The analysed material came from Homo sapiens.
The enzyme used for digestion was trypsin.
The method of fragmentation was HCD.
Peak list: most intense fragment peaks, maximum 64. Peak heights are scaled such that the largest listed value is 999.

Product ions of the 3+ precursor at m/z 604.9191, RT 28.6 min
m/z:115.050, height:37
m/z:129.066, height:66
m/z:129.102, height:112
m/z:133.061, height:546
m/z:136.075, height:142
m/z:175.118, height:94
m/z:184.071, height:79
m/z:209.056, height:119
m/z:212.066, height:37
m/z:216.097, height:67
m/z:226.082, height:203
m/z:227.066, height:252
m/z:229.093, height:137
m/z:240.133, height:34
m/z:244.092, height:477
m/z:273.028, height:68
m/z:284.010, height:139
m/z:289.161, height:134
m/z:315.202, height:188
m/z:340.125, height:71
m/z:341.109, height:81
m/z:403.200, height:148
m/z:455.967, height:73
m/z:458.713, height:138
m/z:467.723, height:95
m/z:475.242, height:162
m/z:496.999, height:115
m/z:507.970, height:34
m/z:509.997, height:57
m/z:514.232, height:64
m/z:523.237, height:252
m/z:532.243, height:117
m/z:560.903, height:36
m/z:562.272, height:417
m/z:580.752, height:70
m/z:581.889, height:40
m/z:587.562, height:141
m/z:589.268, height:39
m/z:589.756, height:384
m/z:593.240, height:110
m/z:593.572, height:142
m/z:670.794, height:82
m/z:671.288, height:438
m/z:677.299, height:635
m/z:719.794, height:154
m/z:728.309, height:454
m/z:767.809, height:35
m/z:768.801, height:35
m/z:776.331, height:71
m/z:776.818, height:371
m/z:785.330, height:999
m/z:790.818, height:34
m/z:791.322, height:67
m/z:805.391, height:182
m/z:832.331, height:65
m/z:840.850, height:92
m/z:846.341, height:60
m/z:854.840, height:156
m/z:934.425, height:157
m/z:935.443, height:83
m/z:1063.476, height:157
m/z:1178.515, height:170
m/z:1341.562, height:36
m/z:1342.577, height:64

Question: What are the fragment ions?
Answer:
| m/z | ion |
|---|---|
| 136.075 | imm(Y) |
| 175.118 | y1 |
| 216.097 | a2 |
| 226.082 | b2-18 |
| 227.066 | b2-17 |
| 229.093 | internal-NN |
| 244.092 | b2 |
| 289.161 | y2 |
| 340.125 | b3-18 |
| 341.109 | b3-17 |
| 403.200 | y6^2 |
| 458.713 | y7-18^2 |
| 467.723 | y7^2 |
| 475.242 | y3 |
| 523.237 | y8-18^2 |
| 532.243 | y8^2 |
| 562.272 | y4 |
| 580.752 | y9-18^2 |
| 589.756 | y9^2 |
| 671.288 | y10^2 |
| 677.299 | y5 |
| 719.794 | y11-17^2 |
| 728.309 | y11^2 |
| 776.331 | y12-18^2 |
| 776.818 | y12-17^2 |
| 785.330 | y12^2 |
| 805.391 | y6 |
| 840.850 | y13-17^2 |
| 1063.476 | y8 |
| 1178.515 | y9 |
| 1341.562 | y10 |

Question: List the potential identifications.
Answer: DQNNYN(deam)EEKDSWNR, secure

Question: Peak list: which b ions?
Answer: b2.